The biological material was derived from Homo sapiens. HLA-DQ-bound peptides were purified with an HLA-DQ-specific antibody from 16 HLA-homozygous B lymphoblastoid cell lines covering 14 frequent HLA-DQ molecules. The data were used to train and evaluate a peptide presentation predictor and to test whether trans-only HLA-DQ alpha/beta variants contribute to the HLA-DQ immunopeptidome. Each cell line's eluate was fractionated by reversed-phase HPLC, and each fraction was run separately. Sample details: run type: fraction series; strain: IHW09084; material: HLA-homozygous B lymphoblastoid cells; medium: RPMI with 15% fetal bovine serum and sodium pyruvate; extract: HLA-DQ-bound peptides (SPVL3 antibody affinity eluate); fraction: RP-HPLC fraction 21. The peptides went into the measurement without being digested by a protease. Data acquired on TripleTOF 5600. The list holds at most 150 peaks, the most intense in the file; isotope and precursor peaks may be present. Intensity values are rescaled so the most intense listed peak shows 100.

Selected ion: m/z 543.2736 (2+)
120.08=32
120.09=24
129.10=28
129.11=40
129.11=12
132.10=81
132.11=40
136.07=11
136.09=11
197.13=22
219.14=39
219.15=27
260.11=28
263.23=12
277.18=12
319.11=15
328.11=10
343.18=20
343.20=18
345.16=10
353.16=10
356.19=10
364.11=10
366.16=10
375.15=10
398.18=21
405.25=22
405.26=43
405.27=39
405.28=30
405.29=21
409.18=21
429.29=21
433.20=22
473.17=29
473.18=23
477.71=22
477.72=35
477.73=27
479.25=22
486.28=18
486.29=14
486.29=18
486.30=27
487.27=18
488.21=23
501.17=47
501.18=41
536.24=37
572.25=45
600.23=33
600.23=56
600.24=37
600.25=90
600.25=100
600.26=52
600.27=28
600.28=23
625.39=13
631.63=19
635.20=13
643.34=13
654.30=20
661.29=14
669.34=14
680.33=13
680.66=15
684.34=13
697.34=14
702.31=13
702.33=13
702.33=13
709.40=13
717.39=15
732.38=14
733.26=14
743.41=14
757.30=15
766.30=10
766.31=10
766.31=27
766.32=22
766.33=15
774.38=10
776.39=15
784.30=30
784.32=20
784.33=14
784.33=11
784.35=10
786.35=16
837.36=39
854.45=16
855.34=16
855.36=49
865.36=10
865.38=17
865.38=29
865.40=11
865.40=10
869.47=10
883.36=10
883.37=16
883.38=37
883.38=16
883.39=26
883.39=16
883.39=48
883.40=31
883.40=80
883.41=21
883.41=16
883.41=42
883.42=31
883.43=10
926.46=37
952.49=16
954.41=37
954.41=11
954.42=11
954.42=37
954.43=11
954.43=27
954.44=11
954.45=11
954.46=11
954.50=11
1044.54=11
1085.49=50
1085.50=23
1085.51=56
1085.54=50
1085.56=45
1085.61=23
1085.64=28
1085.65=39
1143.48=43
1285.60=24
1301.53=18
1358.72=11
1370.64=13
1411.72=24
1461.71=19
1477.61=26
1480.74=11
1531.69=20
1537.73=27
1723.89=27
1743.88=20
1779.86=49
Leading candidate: SEM[Oxidation]HVPSVAL, probability 90%
Modified residues: oxidation on M3
Calculated monoisotopic mass: 1084.5223 Da
Backbone bonds with an ion: 5 of 9
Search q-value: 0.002
Taxon: Homo sapiens
Residues the ladder does not order: S1-H4, P6-S7
Marked peaks: 486.29 (y5), 501.17 (b4), 600.25 (b5), 784.33 (b7), 883.40 (b8), 954.43 (b9), 477.72 (b9²⁺), 766.32 (b7-H2O), 865.38 (b8-H2O), 433.20 (b8-H2O²⁺), 473.18 (a4), 572.25 (a5)